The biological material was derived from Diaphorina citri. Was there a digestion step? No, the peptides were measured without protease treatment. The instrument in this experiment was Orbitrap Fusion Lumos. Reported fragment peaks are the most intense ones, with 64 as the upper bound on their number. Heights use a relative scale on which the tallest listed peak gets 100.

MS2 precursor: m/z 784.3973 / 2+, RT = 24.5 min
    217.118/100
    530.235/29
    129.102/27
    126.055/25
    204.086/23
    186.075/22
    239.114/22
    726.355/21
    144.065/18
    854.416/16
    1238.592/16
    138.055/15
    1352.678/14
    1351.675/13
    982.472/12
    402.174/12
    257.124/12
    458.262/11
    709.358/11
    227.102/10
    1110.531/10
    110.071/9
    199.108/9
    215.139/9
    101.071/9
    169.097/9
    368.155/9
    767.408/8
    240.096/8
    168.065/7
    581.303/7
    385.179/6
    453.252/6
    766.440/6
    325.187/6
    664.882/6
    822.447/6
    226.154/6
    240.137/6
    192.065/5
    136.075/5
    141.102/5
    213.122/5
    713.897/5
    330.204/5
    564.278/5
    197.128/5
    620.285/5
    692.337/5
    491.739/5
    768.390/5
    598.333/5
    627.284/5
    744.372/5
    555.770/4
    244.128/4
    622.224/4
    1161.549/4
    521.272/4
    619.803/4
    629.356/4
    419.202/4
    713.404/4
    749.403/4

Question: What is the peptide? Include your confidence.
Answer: THYQPVQQQQLPT, probability 0.99

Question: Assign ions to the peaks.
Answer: 101.071 is imm(Q), 110.071 is imm(H), 136.075 is imm(Y), 197.128 is int PV, 199.108 is y2-18, 217.118 is y2, 239.114 is b2, 257.124 is int QQ, 325.187 is int QPV, 330.204 is y3, 402.174 is b3, 419.202 is b7-17(2+), 458.262 is y4, 491.739 is b8(2+), 530.235 is b4, 555.770 is b9(2+), 581.303 is int PVQQQ, 619.803 is b10(2+), 627.284 is b5, 709.358 is int PVQQQQ, 726.355 is b6, 854.416 is b7, 982.472 is b8, 1110.531 is b9, 1238.592 is b10, 1351.675 is b11, 1352.678 is b11 isotope